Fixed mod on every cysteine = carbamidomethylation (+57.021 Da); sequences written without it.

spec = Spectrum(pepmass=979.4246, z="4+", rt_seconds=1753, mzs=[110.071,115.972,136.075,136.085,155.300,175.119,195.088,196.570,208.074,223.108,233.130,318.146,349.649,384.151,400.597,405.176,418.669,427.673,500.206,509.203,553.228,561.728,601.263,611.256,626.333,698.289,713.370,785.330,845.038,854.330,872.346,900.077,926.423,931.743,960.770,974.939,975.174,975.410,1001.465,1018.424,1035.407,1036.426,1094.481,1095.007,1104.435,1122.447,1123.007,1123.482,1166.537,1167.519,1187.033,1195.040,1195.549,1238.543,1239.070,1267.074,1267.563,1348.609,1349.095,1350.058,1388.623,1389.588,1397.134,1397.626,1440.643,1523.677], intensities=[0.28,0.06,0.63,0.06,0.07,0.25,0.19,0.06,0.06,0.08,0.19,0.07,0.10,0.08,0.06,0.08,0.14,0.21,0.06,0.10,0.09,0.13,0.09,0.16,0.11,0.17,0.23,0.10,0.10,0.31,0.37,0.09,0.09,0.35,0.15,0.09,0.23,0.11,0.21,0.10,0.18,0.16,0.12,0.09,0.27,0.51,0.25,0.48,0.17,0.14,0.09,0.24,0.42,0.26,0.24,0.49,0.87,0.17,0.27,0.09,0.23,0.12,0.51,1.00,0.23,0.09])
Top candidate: HGSGSGQSSSYSPYGSGSGWSSSRGPYESGSGHSSGLGHR, 90%
Formula: C161H232N54O62; Theoretical neutral mass: 3913.6661 Da; Precursor mass error: +0.8 ppm; Matched intensity: 78%; Cleavages seen: 19 of 39; From protein: Hornerin (HRNR, Q86YZ3); Location: 2424-2463; Measured neutral mass: 3913.669 Da
Annotated peaks:
ion	m/z
y28 2+ isotope	1397.626
y13	1267.563
imm(Y)	136.075
b12	1122.447
y28 2+	1397.134
y26 2+	1267.074
y24 2+ isotope	1195.549
b10	872.346
y28 3+	931.743
b10-H2O	854.330
imm(H)	110.071
b12-H2O	1104.435
y25 2+	1238.543
y22 2+	1123.007
y1	175.119
y24 2+	1195.040
y29 2+	1440.643
y28-NH3 2+	1388.623
parent-NH3 4+	975.174
y7	713.370
b10-H2O 2+	427.673
y20 2+	1001.465
y4-NH3 2+	233.130
b2	195.088
b11	1035.407
y23 2+	1166.537
y27 2+	1348.609
b8	698.289
b7	611.256
y29 3+	960.770
b12 2+	561.728
y21 2+	1094.481
y6	626.333
b9	785.330
b11-H2O 2+	509.203
y26 3+	845.038
b8 2+	349.649
parent-H2O 4+	974.939
internal SPYG	405.176
b9-H2O 2+	384.151
internal PYG	318.146

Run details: Species of origin: Homo sapiens. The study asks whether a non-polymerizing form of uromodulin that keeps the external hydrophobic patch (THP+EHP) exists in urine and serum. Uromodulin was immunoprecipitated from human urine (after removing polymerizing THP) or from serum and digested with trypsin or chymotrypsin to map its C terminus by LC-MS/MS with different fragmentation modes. Sample details: material: urine; method: Orbitrap Exploris 480, FAIMS 3 compensation voltages, 180 min gradient. For digestion, trypsin was used. Note that fragmentation was by HCD.